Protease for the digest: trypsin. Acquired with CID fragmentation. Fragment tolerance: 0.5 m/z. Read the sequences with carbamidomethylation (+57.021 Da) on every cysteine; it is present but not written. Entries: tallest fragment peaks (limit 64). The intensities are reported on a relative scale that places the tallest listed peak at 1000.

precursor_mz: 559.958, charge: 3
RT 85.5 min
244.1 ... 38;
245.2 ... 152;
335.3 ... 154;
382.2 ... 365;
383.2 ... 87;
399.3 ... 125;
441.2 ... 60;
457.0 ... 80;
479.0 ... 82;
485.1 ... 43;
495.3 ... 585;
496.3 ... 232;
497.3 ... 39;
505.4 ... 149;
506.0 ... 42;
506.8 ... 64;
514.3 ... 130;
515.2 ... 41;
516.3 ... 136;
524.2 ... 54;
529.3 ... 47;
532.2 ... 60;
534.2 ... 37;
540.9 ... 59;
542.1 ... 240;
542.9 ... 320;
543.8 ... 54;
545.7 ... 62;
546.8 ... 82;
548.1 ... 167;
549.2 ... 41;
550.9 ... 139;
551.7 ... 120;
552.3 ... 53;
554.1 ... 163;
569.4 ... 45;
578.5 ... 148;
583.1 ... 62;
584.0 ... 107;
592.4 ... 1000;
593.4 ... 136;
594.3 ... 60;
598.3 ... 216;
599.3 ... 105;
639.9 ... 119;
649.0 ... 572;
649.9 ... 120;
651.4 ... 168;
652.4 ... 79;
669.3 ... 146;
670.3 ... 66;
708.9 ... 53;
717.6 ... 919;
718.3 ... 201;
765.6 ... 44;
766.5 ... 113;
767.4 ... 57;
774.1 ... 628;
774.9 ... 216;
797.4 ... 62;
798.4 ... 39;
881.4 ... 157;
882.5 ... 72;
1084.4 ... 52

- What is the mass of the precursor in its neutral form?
  Using (m/z − 1.00728) × 3, the mass is 1676.852 Da.

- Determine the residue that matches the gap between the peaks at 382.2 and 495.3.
  gap=113.1; residue=leucine or isoleucine (L/I); residue mass=113.1

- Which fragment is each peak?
  y2: 245.2
y3: 382.2
y4: 495.3
y6: 651.4
y7: 766.5
y8: 881.4
y8^2+: 441.2
y10^2+: 540.9
b4: 485.1
b5: 598.3
b6: 669.3
b6^2+: 335.3
b7: 797.4
b7^2+: 399.3
b8^2+: 457.0
b9^2+: 514.3
b10: 1084.4
b10^2+: 542.9
b11^2+: 592.4
b12^2+: 649.0
b13^2+: 717.6
b14^2+: 774.1
b14^3+: 516.3
b12-H2O^2+: 639.9
y9^2+ or b9-H2O^2+: 505.4
precursor-H2O^3+: 554.1
y3 M+1: 383.2
y4 M+1: 496.3
b5 M+1: 599.3
y6 M+1: 652.4
b6 M+1: 670.3
y7 M+1: 767.4
b7 M+1: 798.4
y8 M+1: 882.5

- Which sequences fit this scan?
  HAEFLAQDDGVIHLL (confidence 99%)